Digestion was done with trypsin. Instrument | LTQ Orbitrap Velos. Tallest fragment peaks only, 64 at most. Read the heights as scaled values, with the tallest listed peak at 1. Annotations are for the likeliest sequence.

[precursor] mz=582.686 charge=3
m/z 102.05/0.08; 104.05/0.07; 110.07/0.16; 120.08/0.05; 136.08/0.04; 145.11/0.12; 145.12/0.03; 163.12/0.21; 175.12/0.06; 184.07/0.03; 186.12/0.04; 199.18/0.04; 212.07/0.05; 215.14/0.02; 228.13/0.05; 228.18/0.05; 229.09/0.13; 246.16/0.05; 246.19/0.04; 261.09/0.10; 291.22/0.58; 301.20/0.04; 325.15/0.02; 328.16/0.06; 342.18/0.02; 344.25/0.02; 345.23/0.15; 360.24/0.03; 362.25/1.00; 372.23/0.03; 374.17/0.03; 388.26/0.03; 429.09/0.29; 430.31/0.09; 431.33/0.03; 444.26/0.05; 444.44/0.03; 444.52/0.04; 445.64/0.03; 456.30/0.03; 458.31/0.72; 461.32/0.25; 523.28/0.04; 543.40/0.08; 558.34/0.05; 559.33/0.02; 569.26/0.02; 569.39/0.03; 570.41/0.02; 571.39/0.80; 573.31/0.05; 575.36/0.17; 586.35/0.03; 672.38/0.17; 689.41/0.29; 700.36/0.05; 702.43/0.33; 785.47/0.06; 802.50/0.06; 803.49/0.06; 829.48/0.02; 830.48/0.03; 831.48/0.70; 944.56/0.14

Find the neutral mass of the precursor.
From (m/z − 1.00728) × 3 we get 1745.036 Da.

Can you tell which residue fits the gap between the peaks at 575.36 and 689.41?
A gap of 114.05 fits asparagine (N), residue mass 114.04.

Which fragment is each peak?
291.22 (y1); 362.25 (y2); 461.32 (y3); 575.36 (y4); 689.41 (y5); 246.16 (b1); 345.23 (b2); 458.31 (b3); 571.39 (b4); 702.43 (b5); 831.48 (b6); 944.56 (b7); 558.34 (y4-NH3); 672.38 (y5-NH3); 785.47 (y6-NH3); 430.31 (a3); 543.40 (a4); 228.13 (internal IN); 229.09 (internal NN); 261.09 (internal ME); 328.16 (internal NNV); 342.18 (internal INN); 102.05 (imm. E); 104.05 (imm. M)

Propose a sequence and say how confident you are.
[+144.1021]-TVLIMELINNVAK[+144.1021]
Reliability: 99%

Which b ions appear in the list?
b1, b2, b3, b4, b5, b6 and b7.

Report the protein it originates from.
ATP synthase F(1) complex subunit beta, mitochondrial (ATP5F1B, P06576), residues 213 to 225.

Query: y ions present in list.
y1, y2, y3, y4 and y5.

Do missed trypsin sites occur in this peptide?
Missed cleavages: none.